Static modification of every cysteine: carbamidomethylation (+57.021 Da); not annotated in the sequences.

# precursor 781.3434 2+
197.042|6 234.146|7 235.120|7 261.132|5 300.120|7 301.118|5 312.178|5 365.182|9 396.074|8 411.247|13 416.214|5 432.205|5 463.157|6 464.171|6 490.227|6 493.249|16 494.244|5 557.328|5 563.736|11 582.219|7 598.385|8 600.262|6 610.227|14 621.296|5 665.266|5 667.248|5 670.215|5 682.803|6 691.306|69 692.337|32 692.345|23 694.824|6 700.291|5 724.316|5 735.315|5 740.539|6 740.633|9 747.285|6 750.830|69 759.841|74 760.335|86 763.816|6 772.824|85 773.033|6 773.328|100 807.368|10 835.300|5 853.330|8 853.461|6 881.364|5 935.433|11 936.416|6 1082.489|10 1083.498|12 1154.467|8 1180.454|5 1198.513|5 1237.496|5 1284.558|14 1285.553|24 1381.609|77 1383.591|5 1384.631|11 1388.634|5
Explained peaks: 773.328 -> precursor-NH3^2 13C, 772.824 -> precursor-NH3^2, 1381.609 -> y14, 691.306 -> y14^2, 692.337 -> y7, 493.249 -> y5, 1284.558 -> y13, 1083.498 -> y11 13C, 935.433 -> y10, 563.736 -> b11^2, 1082.489 -> y11, 807.368 -> y8, 365.182 -> y3, 300.120 -> PSD internal, 234.146 -> y2, 682.803 -> y14-NH3^2, 1180.454 -> b12-NH3, 621.296 -> y6
Candidate peptides: {"(carb)-HPSDFGADAQGAMSK": "highly likely"}
Modifications: carbamylation on the N-terminus
Precursor mass error: +6.1 ppm
Bond coverage: 11 of 14
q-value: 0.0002
Source protein: Myoglobin (MB, P02190)
Position in protein: 120-134
Taxon: Ovis aries
Precursor neutral mass: 1560.672 Da

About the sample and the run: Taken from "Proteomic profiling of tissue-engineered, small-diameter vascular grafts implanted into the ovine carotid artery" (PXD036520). The sample material stems from Ovis aries. Cleaved with trypsin. Note that the instrument was timsTOF Pro.